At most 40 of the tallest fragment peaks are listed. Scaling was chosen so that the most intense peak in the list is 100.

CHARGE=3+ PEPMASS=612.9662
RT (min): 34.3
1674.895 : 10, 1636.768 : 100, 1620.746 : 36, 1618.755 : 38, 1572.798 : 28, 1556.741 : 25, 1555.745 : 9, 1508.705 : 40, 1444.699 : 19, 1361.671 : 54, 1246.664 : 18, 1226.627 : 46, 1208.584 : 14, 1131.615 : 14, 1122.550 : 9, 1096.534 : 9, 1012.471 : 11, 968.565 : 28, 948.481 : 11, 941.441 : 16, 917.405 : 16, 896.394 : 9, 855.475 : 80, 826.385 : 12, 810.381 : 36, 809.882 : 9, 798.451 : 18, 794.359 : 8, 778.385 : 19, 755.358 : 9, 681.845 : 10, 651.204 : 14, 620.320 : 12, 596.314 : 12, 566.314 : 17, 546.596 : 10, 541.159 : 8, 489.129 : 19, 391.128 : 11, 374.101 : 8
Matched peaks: 798.451 y7, 855.475 y8 +G, 968.565 y9 +L, 1131.615 y10 +Y, 566.314 y10 2+, 1361.671 y12 +DD, 1508.705 y13 +M(+15.99), 1636.768 y14 +Q, 596.314 y5-NH3, 1618.755 y14-H2O, 809.882 y14-H2O 2+, 810.381 y14-NH3 2+, 391.128 internal-QM(+15.99)D, 541.159 internal-M(+15.99)DDY
Proposed peptides:
  TVQM(+15.99)DDYLGGKPVQNR, probability 0.99
Formula: C77H125N23O27S | Backbone bonds with an ion: 7 of 15 | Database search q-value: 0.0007 | Protein match: Scinderin (SCIN, Q9Y6U3)

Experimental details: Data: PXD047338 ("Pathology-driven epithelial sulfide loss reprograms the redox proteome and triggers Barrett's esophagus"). Species sampled: Homo sapiens. Sample conditions: material: esophageal biopsy. enzyme=trypsin. MS instrument: timsTOF Pro 2.